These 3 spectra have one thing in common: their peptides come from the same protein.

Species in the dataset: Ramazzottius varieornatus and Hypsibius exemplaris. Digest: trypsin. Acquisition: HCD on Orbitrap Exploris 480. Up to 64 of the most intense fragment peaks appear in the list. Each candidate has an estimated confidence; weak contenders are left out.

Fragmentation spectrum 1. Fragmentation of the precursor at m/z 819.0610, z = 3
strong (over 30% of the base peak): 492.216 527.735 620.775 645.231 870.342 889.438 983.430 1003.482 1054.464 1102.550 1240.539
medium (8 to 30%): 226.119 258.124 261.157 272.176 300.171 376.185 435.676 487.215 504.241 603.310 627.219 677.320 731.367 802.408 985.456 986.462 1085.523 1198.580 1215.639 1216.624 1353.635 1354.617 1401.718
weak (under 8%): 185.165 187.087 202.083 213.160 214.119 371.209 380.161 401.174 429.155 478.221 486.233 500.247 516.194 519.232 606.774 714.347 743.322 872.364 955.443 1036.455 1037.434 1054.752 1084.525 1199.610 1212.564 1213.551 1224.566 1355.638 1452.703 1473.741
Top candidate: CTSHSEPQIAWLVNSAQVQDGGK
Confidence: 0.99
Alternatives: -
Annotation: 1054.464 is b10; 1003.482 is y10; 1102.550 is y11; 870.342 is b8; 1240.539 is b11; 645.231 is b6; 527.735 is b10^2; 889.438 is y9; 492.216 is b9^2; 620.775 is b11^2; 983.430 is b9; 802.408 is y8; 504.241 is y5; 603.310 is y6; 435.676 is b8^2; 376.185 is y4; 1215.639 is y12; 731.367 is y7; 1085.523 is y11-17; 986.462 is y10-17; 261.157 is y3; 1353.635 is b12; 258.124 is int. AW; 487.215 is y5-17; 1401.718 is y13; 627.219 is b6-18; 272.176 is int. WL-28; 677.320 is b12^2; 226.119 is int. PQ; 300.171 is int. WL; 202.083 is int. NS; 714.347 is y7-17; 371.209 is int. IAW; 185.165 is int. LV-28; 1452.703 is b13; 486.233 is y5-18; 1036.455 is b10-18; 429.155 is b4; 516.194 is b5; 213.160 is int. LV; 214.119 is int. VN; 1037.434 is b10-17

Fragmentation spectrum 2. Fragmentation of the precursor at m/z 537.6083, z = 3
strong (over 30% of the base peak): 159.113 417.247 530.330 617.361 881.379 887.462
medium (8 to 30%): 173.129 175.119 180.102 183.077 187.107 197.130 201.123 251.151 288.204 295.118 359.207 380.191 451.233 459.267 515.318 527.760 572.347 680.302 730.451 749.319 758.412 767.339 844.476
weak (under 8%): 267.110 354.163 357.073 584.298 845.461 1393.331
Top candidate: LHEAGDGSNLSIELR
Confidence: 0.99
Alternatives: -
Annotation: 617.361 is y5; 530.330 is y4; 881.379 is b9; 417.247 is y3; 288.204 is y2; 251.151 is b2; 680.302 is b7; 175.119 is y1; 767.339 is b8; 749.319 is b8-18; 201.123 is int. LS; 730.451 is y6; 173.129 is int. LS-28; 451.233 is b4; 380.191 is b3; 267.110 is int. HE

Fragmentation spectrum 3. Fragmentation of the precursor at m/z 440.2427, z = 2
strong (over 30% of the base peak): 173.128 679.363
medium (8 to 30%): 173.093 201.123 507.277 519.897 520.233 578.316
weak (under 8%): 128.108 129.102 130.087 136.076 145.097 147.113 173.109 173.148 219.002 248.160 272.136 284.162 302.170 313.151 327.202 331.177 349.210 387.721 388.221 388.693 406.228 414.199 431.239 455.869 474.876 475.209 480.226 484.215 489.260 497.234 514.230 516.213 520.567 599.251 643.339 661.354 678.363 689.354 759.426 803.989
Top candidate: SLTATGTTK
Confidence: 0.99
Alternatives: -
Annotation: 173.128 is a2; 679.363 is y7; 201.123 is b2; 507.277 is y5; 578.316 is y6; 173.093 is int. TA; 248.160 is y2; 431.239 is p-18^2; 406.228 is y4; 129.102 is y1-18; 147.113 is y1; 349.210 is y3; 145.097 is int. TA-28; 661.354 is y7-18; 388.221 is y4-18; 331.177 is y7-18^2; 387.721 is y8-18^2; 284.162 is b3-18; 302.170 is b3; 130.087 is y1-17; 489.260 is y5-18

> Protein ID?
Immunoglobulin I-set domain-containing protein (RvY_17945, A0A1D1W412, Ramazzottius varieornatus).

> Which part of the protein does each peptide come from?
LHEAGDGSNLSIELR (16-30), CTSHSEPQIAWLVNSAQVQDGGK (31-53), SLTATGTTK (70-78).

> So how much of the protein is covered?
44% coverage, from 47 of 106 residues.